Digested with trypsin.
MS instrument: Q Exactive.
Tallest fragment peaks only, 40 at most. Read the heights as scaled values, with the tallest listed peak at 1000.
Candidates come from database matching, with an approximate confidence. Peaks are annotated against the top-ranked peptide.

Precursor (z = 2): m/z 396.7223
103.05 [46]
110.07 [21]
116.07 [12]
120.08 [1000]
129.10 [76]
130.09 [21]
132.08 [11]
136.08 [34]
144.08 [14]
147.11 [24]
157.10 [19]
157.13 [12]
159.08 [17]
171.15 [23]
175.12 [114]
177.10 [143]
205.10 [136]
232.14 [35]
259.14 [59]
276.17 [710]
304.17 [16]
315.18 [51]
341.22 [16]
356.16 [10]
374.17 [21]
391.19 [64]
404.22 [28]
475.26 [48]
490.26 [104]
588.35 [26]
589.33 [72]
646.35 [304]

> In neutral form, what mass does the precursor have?
791.430 Da; that is (m/z − 1.00728) times 2.

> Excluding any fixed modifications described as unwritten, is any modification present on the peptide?
No modifications to list.

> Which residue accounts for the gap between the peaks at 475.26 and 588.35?
Observed difference: 113.09. Matching residue: leucine or isoleucine (L/I). Residue mass: 113.08.

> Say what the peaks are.
y1 = 175.12, y4 = 404.22, y5 = 475.26, y6 = 588.35, b2 = 205.10, y3-H2O = 315.18, a2 = 177.10, int(AS) = 159.08, imm F = 120.08

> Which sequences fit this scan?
{"GFLAASAR": "95%"}
Likely co-fragmented peptide: FGVVDTR [z=2] - y2 = 276.17, b3 = 304.17, y3 = 391.19, y4 = 490.26, y5 = 589.33, y6 = 646.35